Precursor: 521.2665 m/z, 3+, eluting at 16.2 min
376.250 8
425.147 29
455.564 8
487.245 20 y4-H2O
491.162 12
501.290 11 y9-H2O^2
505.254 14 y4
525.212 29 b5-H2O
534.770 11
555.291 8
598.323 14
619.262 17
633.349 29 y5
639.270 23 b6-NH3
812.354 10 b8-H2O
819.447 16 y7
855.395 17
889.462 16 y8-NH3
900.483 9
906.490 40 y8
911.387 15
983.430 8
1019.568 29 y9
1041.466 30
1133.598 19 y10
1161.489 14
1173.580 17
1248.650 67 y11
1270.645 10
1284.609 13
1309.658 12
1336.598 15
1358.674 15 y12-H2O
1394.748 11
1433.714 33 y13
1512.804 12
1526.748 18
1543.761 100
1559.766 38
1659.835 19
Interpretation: QGQDNLSSVKETQK
Probability: 99%
PTMs: none
Molecular formula: C63H108N20O26
Calculated monoisotopic mass: 1560.7744 Da
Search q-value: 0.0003
From protein: Endoplasmic reticulum resident protein 29 (ERP29, P30040)
Protein positions: 183-196
Taxon: Homo sapiens
Stretches of unproven order: G2-Q3, S8-V9, E11-K14

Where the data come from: Species sampled: Homo sapiens. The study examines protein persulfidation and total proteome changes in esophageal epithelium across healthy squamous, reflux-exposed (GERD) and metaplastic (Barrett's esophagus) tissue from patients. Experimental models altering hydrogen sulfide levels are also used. Experimental condition: material: esophageal biopsy. Protein cleavage by trypsin. What were the spectra measured on? timsTOF Pro 2.